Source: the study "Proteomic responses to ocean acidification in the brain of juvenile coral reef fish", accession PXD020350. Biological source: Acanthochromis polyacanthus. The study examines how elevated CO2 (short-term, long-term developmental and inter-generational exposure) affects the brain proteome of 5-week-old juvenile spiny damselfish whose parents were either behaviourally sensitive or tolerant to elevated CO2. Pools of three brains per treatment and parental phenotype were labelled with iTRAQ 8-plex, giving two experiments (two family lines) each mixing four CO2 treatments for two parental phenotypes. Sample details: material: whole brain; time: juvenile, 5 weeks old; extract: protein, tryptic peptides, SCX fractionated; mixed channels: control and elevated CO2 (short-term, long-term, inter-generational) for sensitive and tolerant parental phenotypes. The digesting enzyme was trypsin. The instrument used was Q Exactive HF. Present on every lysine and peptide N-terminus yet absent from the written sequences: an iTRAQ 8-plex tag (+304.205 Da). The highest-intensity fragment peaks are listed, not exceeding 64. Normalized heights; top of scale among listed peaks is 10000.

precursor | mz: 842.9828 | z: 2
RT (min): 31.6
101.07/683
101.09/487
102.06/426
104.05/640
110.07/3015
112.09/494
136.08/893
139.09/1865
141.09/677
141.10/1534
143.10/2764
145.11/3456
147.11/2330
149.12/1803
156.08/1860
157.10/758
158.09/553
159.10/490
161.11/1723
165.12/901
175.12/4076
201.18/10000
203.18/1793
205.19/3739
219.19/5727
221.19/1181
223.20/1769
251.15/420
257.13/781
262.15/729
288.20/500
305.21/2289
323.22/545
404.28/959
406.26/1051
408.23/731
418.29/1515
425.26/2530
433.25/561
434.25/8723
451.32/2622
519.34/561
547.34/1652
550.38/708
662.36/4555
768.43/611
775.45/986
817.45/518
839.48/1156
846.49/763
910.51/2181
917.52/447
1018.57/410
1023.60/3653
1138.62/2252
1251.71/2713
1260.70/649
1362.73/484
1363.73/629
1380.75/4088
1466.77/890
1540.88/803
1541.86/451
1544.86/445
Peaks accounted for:
y1 +R 175.12
y2 +I 288.20
y3 +H 425.26
y6 +TLE 768.43
y7 +A 839.48
y8 +A 910.51
y9 +I 1023.60
y10 +D 1138.62
y11 +I 1251.71
b1 +E 434.25
b2 +I 547.34
b3 +D 662.36
b4 +I 775.45
b5 +A 846.49
b6 +A 917.52
b7 +T 1018.57
b9 +LE 1260.70
y1-NH3 158.09
y3-NH3 408.23
a1 406.26
a2 519.34
Imm-E 102.06
Imm-H 110.07
Imm-R-NH3 112.09
cleaved tag 305.21
Peptide candidates:
* EIDIAATLEHIR, 99%
Modifications: only the fixed ones | Molecular formula: C67[13C]7H125N20[15N]O23 | Mass error: +2.9 ppm | Neutral mass: 1683.951 Da | Order taken from the database: L8-E9